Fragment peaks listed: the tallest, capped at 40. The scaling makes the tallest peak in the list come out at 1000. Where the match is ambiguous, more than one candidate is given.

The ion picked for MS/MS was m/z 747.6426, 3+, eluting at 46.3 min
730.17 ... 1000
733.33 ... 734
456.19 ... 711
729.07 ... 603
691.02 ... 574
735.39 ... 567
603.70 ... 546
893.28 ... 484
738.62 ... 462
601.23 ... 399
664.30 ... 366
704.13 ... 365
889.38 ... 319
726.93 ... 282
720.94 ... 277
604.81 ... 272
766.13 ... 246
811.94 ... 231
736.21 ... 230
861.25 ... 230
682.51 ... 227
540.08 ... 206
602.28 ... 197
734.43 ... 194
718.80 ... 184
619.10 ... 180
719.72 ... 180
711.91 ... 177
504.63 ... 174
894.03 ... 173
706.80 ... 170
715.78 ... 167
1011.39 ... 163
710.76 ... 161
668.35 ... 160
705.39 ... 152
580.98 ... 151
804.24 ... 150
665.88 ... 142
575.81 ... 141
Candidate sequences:
  C[Methylthio]ADQC[Methylthio]QNHVAAM[Oxidation]GANYPALR - 0.99
Modified residues: methylthio (MMTS) blocking on C1, methylthio (MMTS) blocking on C5 and oxidation on M12
Theoretical neutral mass: 2239.9054 Da
Explained intensity: 41%
Bonds covered: 10 of 19
Source protein: DB domain-containing protein (CELE_F55H12.4, P90889)
Residues: 42-61
Neutral mass: 2239.906 Da
Residues whose order the peaks leave open: C1-A2, D3-Q4, C5-V9, P17-R20
Peaks accounted for:
- 456.19: y4
- 504.63: y9²⁺
- 540.08: y10²⁺
- 575.81: y11²⁺
- 601.23: y5-H2O
- 602.28: y5-H2O iso1
- 619.10: y5
- 691.02: b12²⁺
- 733.33: y6
- 734.43: y6 iso1
- 804.24: y7
- 811.94: b15²⁺
- 861.25: y8
- 889.38: y16²⁺
- 893.28: b16²⁺
- 1011.39: y18²⁺

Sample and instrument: Species in the dataset: Caenorhabditis elegans and Homo sapiens. Sample conditions: material: whole worms; extract: anti-HA immunoprecipitate; method: Orbitrap Fusion, CID ion trap. Digestion: trypsin. The fragmentation method was CID. Expect fragment mass errors of up to 0.5 m/z.